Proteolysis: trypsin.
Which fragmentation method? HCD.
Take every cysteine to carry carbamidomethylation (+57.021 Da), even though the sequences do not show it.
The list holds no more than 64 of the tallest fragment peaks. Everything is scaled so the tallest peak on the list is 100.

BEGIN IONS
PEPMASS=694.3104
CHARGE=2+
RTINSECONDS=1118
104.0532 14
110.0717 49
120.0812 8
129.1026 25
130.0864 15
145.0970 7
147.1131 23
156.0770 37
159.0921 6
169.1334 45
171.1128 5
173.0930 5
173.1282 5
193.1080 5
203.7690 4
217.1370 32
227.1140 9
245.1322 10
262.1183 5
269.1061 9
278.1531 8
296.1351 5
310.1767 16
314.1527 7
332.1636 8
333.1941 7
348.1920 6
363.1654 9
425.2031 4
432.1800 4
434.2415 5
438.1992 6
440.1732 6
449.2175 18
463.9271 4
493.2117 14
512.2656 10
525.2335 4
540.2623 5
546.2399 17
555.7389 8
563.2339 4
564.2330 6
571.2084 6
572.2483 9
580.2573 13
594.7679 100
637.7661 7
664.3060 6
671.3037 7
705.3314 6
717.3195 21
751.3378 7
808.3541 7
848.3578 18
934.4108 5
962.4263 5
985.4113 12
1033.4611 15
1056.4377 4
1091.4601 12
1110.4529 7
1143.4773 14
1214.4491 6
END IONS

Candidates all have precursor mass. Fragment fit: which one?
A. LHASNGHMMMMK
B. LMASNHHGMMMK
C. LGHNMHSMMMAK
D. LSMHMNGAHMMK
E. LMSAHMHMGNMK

LMSAHMHMGNMK, option E.

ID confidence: very high
Ion assignments: y1 = 147.1131, y2 = 278.1531, y4 = 449.2175, y5 = 580.2573, y6 = 717.3195, y7 = 848.3578, y8 = 985.4113, y8++ = 493.2117, y9 = 1056.4377, y10 = 1143.4773, y10++ = 572.2483, y11++ = 637.7661, b2 = 245.1322, b3 = 332.1636, b5 = 540.2623, b6 = 671.3037, b7 = 808.3541, b10 = 1110.4529, b10++ = 555.7389, y1-H2O = 129.1026, y1-NH3 = 130.0864, y5-NH3 = 563.2339, b3-H2O = 314.1527, a2 = 217.1370, a5 = 512.2656, HM internal = 269.1061, SAH internal = 296.1351, HMGN internal = 440.1732, imm(M) = 104.0532, imm(H) = 110.0717